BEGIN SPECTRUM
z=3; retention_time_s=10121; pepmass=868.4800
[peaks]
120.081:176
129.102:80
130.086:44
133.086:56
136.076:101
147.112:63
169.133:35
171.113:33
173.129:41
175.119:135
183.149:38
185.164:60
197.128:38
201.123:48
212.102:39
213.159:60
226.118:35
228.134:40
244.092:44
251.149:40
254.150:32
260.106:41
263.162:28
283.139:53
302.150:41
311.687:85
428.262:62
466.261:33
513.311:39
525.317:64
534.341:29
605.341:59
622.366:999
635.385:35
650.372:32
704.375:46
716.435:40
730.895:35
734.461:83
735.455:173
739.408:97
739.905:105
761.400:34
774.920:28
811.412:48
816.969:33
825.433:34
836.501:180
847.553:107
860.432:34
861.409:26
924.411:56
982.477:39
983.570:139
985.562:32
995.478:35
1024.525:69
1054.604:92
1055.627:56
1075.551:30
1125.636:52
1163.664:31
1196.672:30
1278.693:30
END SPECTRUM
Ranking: {"VIALHSILSTQDQAAAFTLPPPGVR isolated at M+1": "very likely"}
Calculated monoisotopic mass: 2601.4279 Da | Intensity explained: 69% | Protein: ATP-dependent RNA helicase DHX29 (DHX29, Q7Z478) | Position in protein: 900-924 | Protein's organism: Homo sapiens | Measured neutral mass: 2602.418 Da (M+1 peak) | Order not shown by the fragments: V1-I2, A3-H5, S6-I7, S9-Q11, P22-V24
Peak annotations: 120.08 -> imm. F, 173.13 -> int(SI-CO), 175.12 -> y1, 185.16 -> a2, 201.12 -> int(SI), 213.16 -> b2, 244.09 -> int(QD), 251.15 -> int(LH), 254.15 -> int(PGV), 263.16 -> y5++, 311.69 -> y6++, 428.26 -> y4, 525.32 -> y5, 534.34 -> b5, 605.34 -> y6-NH3, 622.37 -> y6, 716.44 -> b7-H2O, 730.90 -> b14-NH3++, 734.46 -> b7, 735.46 -> y7, 739.41 -> b14++, 739.91 -> b14++ iso1, 774.92 -> b15++, 836.50 -> y8, 847.55 -> b8, 983.57 -> y9, 1054.60 -> y10, 1125.64 -> y11, 1163.66 -> b11, 1196.67 -> y12, 1278.69 -> b12

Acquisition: Sample from Homo sapiens. Experimental condition: run type: fraction series; strain: HEK293; material: cells; dose: 250 µg peptide; fraction: 06. Proteins were subjected to digestion with trypsin. Tandem mass spectra were obtained by HCD.